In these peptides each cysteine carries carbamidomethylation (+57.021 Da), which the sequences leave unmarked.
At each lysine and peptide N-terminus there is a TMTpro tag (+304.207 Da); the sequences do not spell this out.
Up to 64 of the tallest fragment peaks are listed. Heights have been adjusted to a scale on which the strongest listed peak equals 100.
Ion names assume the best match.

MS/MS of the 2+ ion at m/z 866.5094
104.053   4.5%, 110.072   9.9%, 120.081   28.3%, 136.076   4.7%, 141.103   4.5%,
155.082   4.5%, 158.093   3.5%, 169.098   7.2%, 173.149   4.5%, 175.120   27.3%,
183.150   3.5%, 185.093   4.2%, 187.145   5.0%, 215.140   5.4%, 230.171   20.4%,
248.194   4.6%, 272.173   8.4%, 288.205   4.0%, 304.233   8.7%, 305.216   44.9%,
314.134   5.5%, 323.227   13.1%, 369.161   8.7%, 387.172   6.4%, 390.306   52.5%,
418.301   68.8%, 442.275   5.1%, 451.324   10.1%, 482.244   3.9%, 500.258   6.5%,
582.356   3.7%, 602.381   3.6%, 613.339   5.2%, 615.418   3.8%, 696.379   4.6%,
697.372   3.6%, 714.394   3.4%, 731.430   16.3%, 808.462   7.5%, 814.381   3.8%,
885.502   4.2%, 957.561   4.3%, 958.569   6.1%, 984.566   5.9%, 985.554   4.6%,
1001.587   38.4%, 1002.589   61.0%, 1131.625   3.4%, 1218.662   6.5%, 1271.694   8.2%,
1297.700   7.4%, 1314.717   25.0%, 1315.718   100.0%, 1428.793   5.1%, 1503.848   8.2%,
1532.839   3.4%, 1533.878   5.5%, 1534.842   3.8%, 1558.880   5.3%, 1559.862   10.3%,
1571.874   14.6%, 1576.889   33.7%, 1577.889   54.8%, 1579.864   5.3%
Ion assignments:
ion	m/z
immonium M	104.053
y1-NH3	158.093
y1	175.120
y2	288.205
whole tag	305.216
int(PSE)	314.134
int(PGMT)	387.172
a1	390.306
b1	418.301
int(PGMTL)	500.258
b3	602.381
int(PGMTLL)	613.339
y5	615.418
b4	731.430
b6	885.502
y9-NH3	984.566
y9	1001.587
y12-NH3	1297.700
y12	1314.717
Putative peptide: LPSEPGMTLLTIR
Match probability: 0.99
PTMs: only the fixed ones
Error: +6.8 ppm
From protein: Axin interactor, dorsalization-associated protein (Aida, Q8C4Q6)
Observed mass: 1731.004 Da

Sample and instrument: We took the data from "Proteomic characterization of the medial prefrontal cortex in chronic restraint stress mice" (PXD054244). This one is from Mus musculus. Conditions of this sample: material: medial prefrontal cortex. Proteins were subjected to digestion with trypsin. For these measurements the instrument was Orbitrap Fusion Lumos.